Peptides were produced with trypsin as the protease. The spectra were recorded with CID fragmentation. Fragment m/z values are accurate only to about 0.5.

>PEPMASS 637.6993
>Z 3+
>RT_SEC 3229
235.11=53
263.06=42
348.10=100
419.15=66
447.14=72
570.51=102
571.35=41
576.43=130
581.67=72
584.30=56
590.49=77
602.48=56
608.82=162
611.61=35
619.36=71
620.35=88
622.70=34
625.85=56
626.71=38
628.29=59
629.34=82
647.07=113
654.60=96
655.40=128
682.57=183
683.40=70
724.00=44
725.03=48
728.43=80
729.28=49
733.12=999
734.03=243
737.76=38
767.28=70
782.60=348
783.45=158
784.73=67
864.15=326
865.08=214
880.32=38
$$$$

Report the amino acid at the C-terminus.
R, that is, arginine.

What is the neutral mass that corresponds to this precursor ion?
Mass (neutral) 1910.076 Da, computed as (m/z − 1.00728) × 3.

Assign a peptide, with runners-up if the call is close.
SPYVTALNVLQAHTLKR - confident, 99%

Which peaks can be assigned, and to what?
654.60 y5
590.49 y10++
647.07 y11++
682.57 y12++
733.12 y13++
782.60 y14++
864.15 y15++
576.43 y15+++
608.82 y16+++
348.10 b3
447.14 b4
619.36 b6
629.34 b12++
620.35 b12-H2O++

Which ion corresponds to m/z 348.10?
m/z 348.10: b3, the first 3 residues (SPY), charge 1+.

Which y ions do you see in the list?
y5, y10, y11, y12, y13, y14, y15 and y16.